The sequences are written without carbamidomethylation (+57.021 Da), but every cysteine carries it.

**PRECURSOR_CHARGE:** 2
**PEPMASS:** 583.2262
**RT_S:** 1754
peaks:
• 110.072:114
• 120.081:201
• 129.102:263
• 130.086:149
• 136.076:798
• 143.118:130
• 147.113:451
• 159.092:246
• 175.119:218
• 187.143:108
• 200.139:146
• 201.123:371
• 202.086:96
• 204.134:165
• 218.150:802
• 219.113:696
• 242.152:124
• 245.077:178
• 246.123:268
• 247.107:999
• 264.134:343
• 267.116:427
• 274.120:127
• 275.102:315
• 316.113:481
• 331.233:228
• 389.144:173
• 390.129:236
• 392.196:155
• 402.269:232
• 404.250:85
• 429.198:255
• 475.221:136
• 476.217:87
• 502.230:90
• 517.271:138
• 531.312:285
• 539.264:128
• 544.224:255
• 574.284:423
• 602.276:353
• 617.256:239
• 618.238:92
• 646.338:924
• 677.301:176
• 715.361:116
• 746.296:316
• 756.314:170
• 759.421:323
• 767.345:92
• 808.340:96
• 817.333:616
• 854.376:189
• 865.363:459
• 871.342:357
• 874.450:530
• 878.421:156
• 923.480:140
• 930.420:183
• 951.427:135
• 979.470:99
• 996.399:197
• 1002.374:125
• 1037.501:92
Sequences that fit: {"YMDGCFGMGK": "99%"}
Mods: only the fixed ones
Precursor error: -2.0 ppm
Intensity explained: 20%
Cleavages seen: 7 of 9
From protein: Amine oxidase [copper-containing] 3 (AOC3, Q9TTK6)
Residues: 384-393
Species: Bos taurus
Neutral mass: 1164.438 Da
Stretches of unproven order: G4-C5, G7-M8
Explained peaks:
147.113: y1 +K
204.134: y2 +G
392.196: y4 +GM
539.264: y5 +F
756.314: y7 +GC
871.342: y8 +D
1002.374: y9 +M
129.102: y1-H2O
130.086: y1-NH3
267.116: a2
120.081: immonium F
136.076: immonium Y
Apparently also in the isolation window: WTYIGPDGEK (2+, m/z 583.28): y6 602.276, y7 715.361, y8 878.421, y9 979.470

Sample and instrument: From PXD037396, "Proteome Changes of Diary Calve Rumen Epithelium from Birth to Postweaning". The sample derives from Bos taurus. The sample: strain: Holstein; material: rumen epithelium. Protease: trypsin. Data were collected with HCD fragmentation on Q Exactive HF.